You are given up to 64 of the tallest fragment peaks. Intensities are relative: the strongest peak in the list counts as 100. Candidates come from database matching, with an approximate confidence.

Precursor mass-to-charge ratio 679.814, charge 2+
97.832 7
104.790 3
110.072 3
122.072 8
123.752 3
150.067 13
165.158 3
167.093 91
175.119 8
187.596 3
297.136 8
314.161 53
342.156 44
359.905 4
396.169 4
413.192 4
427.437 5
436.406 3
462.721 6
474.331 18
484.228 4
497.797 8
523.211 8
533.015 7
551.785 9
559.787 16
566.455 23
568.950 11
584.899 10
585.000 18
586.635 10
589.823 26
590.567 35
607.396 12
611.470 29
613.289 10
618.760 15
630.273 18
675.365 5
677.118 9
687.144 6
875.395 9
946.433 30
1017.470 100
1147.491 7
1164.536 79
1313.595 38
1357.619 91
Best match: H(+57.02)FAANNQETNR (fair) / (+57.02)-HFAANNQETNR (speculative)
The site of the modification is ambiguous.
Ions assigned for the leading candidate: 175.12 = y(1); 875.40 = y(7); 946.43 = y(8); 1017.47 = y(9); 1164.54 = y(10); 342.16 = b(2); 413.19 = b(3); 484.23 = b(4); 167.09 = a(1); 314.16 = a(2); 110.07 = immonium H

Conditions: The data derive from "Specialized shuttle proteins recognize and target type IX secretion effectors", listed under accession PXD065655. The analysed material came from Flavobacterium johnsoniae. Conditions of this sample: strain: CJ1827 (streptomycin-resistant derivative of ATCC 17061); material: cell lysate; medium: Casitone Yeast Extract (CYE); extract: anti-GFP co-immunoprecipitation after DSSO cross-linking. Cleavage enzyme: trypsin. What were the spectra measured on? Q Exactive Plus. Where isotope peaks gave a fragment's charge, it was converted to its singly charged m/z.